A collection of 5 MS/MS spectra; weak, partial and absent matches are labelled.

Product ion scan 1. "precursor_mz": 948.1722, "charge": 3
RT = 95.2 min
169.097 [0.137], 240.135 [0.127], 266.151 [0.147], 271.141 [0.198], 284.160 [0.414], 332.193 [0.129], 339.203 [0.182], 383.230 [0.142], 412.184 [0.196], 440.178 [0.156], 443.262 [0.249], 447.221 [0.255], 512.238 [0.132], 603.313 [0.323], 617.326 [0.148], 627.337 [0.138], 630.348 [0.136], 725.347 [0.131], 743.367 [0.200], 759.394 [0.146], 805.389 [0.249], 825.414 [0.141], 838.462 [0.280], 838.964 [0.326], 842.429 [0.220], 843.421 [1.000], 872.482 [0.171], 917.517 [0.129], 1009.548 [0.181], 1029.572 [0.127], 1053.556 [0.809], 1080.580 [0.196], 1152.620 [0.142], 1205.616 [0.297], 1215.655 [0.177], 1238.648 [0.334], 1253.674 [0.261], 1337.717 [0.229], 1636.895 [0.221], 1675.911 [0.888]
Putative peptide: LQGN(deam)GVAGSPSVVPAAVVSAAHIQTSPQAK (confidence 0.80); alternatively LQ(deam)GNGVAGSPSVVPAAVVSAAHIQTSPQAK (confidence 0.05)
Organism: Homo sapiens
Fragment assignments, taking the likeliest candidate: 443.262 = y4, 759.394 = y7 +QTS, 872.482 = y8 +I, 1009.548 = y9 +H, 1080.580 = y10 +A, 1238.648 = y12 +SA, 1337.717 = y13 +V, 1675.911 = y17, 838.462 = y17++, 1029.572 = y21++, 240.135 = PAA internal, 266.151 = PSV-H2O internal, 284.160 = PSV internal, 339.203 = VPAA internal, 383.230 = PSVV internal, 838.964 = y17++ isotope

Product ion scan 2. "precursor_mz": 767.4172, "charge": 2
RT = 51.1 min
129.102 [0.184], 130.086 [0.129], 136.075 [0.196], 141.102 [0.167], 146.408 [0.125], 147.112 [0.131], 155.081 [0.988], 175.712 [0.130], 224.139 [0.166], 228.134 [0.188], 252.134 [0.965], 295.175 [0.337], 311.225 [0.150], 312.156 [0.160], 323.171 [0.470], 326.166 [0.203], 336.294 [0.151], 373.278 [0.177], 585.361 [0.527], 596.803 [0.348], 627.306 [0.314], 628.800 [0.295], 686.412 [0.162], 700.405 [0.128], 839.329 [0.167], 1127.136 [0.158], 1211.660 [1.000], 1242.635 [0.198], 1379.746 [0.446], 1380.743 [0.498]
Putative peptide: GPPAPTTQAQPDLIK (confidence 0.90)
Modified residues: none
Calculated monoisotopic mass: 1532.8199 Da
Share of listed intensity explained: 68%
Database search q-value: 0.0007
Organism: Homo sapiens
Fragment assignments: 147.112 = y1 +K, 373.278 = y3 +LI, 585.361 = y5 +PD, 1211.660 = y11, 1379.746 = y13 +PA, 155.081 = b2 +GP, 252.134 = b3 +P, 323.171 = b4 +A, 129.102 = y1-H2O, 130.086 = y1-NH3, 224.139 = a3, 295.175 = a4, 627.306 = PTTQAQ internal, 1380.743 = y13 isotope

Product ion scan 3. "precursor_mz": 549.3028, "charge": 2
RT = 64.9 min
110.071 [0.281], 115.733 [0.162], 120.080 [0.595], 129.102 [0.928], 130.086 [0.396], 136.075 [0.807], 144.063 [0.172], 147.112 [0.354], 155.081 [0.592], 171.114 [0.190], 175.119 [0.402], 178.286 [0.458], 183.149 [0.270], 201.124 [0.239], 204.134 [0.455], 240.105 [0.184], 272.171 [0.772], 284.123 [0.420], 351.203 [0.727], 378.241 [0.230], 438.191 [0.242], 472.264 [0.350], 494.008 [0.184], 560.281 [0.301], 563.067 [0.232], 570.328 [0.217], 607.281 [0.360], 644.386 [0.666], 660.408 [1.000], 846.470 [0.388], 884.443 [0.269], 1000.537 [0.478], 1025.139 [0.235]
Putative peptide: PGPGEPLVFGK (confidence 0.99)
Modified residues: none
Calculated monoisotopic mass: 1096.5917 Da
Share of listed intensity explained: 49%
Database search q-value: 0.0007
Organism: Homo sapiens
Fragment assignments: 147.112 = y1 +K, 204.134 = y2 +G, 351.203 = y3 +F, 660.408 = y6 +PLV, 846.470 = y8 +GE, 472.264 = y9++ +P, 1000.537 = y10 +G, 155.081 = b2 +PG, 129.102 = y1-H2O, 130.086 = y1-NH3, 284.123 = PGE internal, 120.080 = imm(F)

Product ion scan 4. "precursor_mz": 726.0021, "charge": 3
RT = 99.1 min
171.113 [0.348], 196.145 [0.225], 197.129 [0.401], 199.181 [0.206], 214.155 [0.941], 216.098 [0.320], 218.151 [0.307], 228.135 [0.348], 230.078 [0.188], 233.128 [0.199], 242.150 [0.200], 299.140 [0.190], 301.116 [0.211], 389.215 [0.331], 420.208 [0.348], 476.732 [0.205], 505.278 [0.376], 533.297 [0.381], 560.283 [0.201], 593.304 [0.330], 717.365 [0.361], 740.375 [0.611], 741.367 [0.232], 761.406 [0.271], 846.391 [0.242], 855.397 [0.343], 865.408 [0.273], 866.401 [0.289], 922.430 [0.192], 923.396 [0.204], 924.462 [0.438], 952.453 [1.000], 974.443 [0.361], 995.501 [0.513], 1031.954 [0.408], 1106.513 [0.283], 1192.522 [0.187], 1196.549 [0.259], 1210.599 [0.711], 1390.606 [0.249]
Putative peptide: unassigned

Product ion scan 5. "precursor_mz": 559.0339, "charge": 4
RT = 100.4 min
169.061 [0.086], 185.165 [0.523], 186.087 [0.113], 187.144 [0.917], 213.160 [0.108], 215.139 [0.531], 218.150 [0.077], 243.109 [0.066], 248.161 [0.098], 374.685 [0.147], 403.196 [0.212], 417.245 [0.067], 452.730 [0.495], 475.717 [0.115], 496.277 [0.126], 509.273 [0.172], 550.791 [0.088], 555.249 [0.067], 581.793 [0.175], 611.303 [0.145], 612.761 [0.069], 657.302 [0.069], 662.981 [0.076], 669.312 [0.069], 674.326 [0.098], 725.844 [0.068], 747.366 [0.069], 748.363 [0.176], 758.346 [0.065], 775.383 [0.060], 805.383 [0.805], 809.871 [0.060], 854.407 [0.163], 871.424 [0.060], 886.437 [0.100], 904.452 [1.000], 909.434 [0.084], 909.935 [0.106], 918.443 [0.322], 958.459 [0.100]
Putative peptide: LVGQGASAVLLDLPNSGGEAQAK with a calcium ion in place of two protons (+37.947 Da) (unlocalised) (confidence 0.90)
Organism: Homo sapiens
Fragment assignments: 218.150 = y2 +AK, 417.245 = y4 +AQ, 747.366 = y8, 958.459 = y10 +PN, 612.761 = y12++ +D(ca)L, 725.844 = y14++ +LL, 775.383 = y15++ +V, 854.407 = y17++ +SA, 918.443 = y19++ +GA, 213.160 = b2 +LV, 909.434 = y19-H2O++, 909.935 = y19-NH3++, 509.273 = b6-NH3, 185.165 = a2, 243.109 = GQG internal

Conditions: Sample from Homo sapiens. The sample: strain: OSU-CLL; material: cells; treatment: alkyne-tagged analog 19; time: 2 h; extract: click-chemistry biotin azide streptavidin pull-down, tryptic digest. The peptides result from digestion with trypsin. Tandem mass spectra were obtained on Orbitrap Fusion Lumos by means of HCD fragmentation.